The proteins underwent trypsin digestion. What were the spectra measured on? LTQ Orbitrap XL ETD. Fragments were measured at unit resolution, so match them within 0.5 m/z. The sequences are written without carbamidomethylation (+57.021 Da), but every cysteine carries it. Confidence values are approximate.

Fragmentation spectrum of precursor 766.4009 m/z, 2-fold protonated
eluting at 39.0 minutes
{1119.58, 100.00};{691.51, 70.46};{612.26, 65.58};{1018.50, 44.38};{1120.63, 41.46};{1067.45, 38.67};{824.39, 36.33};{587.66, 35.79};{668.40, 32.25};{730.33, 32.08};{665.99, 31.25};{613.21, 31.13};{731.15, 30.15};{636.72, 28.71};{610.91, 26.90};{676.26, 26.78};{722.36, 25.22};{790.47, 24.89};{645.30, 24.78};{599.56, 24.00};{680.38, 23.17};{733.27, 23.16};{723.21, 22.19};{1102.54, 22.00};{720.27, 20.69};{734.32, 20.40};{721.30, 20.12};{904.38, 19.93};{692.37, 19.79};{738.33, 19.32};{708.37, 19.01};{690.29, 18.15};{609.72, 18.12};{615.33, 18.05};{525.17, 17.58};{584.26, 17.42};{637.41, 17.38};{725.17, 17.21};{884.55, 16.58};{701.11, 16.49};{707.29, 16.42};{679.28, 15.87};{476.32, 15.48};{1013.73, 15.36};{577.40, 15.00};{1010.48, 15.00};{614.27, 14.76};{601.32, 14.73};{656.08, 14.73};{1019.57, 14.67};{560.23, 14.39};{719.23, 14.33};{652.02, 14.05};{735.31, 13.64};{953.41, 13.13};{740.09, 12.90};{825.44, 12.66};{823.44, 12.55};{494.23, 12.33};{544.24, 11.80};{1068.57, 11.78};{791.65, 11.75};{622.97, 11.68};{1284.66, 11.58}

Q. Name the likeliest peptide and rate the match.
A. EIAVTNNVNTDITK (very high)

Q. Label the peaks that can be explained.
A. y10 1119.58, y6 691.51, y9 1018.50, y10 isotope 1120.63, y7 790.47, y10-NH3 1102.54, y8 904.38, y6 isotope 692.37, y4 476.32, y5 577.40, y9 isotope 1019.57, y5-NH3 or y10++ 560.23, b8-H2O 823.44, y7 isotope 791.65, b12 1284.66

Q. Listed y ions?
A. y4, y5, y6, y7, y8, y9 and y10.

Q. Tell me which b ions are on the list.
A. b12.

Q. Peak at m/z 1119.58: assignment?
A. m/z 1119.58 represents y10, namely the last 10 residues (TNNVNTDITK), charge 1+.

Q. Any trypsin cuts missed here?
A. It has none.